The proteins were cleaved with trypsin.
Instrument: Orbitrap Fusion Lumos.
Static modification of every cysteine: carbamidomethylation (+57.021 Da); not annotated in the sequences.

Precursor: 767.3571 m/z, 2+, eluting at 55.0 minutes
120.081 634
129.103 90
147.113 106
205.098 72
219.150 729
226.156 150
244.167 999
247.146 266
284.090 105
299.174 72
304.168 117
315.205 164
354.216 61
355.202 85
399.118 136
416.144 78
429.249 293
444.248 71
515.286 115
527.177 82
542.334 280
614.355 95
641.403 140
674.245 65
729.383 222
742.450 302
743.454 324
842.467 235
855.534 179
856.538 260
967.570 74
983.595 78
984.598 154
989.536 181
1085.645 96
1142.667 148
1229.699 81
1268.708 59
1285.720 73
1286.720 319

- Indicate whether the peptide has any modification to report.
  Negative.

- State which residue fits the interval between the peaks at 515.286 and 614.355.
  That is a gap of 99.069, so it matches valine (V) (residue mass 99.068).

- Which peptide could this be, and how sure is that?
  1. EGDDQFLDVAEAPK, very strong

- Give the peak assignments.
  y2 244.167 | imm F 120.081 | y8 842.467 | y7 729.383 | y9 989.536 | y3 315.205 | y2-H2O 226.156 | b4-H2O 399.118 | y5 515.286 | y1 147.113 | b3-H2O 284.090 | y6 614.355 | y1-H2O 129.103 | b5-H2O 527.177 | int. GDDQ 416.144 | y4 444.248 | b6-H2O 674.245